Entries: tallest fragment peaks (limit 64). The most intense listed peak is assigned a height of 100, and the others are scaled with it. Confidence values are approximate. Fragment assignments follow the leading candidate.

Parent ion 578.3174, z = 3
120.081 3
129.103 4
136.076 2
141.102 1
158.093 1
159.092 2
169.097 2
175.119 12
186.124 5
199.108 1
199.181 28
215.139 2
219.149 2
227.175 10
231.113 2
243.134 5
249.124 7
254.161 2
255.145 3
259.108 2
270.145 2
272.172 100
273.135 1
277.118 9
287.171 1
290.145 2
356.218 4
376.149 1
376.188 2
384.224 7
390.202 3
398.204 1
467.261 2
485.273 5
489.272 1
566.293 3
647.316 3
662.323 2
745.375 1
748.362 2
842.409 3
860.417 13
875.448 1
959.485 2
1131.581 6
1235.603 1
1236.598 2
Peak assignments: 175.119 y1+ +R | 272.172 y2+ +P | 647.316 y5+ +PYD | 748.362 y6+ +T | 1131.581 y9+ +PTK(cam) | 566.293 y9++ | 227.175 b2+ +II | 356.218 b3+ +E | 158.093 y1-NH3+ | 254.161 y2-H2O+ | 255.145 y2-NH3+ | 745.375 y12-NH3++ | 485.273 b4-H2O+ | 199.181 a2+ | 199.108 int PT | 215.139 int IE-CO | 243.134 int IE | 249.124 int EF-CO | 259.108 int EF-H2O | 277.118 int EF | 287.171 int TK(cam) | 376.149 int PYD | 376.188 int EFV | 384.224 int PTK(cam) | 390.202 int IEF | 489.272 int IEFV | 120.081 imm. F | 136.076 imm. Y
Peptide: IIEFVPTK(cam)TPYDPR, probability 0.70; none of these, probability 0.30

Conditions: In terms of species, the sample is from Homo sapiens. Sample conditions: strain: HepG2; material: cells; genotype: overexpression of Flag/SBP-tagged PHF2; extract: streptavidin affinity pull-down; treatment: bait: Flag/SBP-PHF2. The digestion used trypsin. Mass spectrometer Q Exactive, fragmentation HCD.